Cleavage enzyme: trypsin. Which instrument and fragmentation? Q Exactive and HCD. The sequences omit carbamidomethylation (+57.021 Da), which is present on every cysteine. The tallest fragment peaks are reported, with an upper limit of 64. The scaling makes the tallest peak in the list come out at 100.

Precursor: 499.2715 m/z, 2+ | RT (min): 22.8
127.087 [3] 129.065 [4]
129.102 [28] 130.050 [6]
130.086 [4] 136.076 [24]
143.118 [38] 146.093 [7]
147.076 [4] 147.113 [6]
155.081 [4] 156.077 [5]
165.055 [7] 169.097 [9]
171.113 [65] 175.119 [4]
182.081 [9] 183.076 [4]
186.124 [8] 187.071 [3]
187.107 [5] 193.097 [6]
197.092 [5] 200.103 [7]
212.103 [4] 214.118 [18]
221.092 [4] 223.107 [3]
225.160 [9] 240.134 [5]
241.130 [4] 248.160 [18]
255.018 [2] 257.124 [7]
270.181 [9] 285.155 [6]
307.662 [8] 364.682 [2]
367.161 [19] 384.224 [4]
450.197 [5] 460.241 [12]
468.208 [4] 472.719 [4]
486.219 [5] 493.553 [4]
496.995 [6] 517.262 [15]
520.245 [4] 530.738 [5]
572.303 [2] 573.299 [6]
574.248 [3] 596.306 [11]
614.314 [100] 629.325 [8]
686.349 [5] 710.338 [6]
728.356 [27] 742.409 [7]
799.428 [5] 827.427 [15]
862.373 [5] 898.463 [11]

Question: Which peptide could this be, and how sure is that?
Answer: VAVNPGPDTK
P(correct): 0.99

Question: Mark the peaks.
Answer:
y1 147.11
y2 248.16
y4 460.24
y5 517.26
y6 614.31
y6++ 307.66
y7 728.36
y7++ 364.68
y8 827.43
y9 898.46
b2 171.11
b3 270.18
b4 384.22
y1-H2O 129.10
y1-NH3 130.09
y6-H2O 596.31
a2 143.12
int(PG-CO) 127.09
int(PG) 155.08
int(VN-CO) 186.12
int(NP) 212.10
int(VN) 214.12
int(AVN) 285.16
int(PGPD) 367.16
int(PGPDT) 468.21

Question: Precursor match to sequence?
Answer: Calc. m/z 499.2693, error +4.4 ppm.

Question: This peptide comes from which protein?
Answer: Beta-crystallin B1 (CRYBB1, P53674), residues 13 to 22.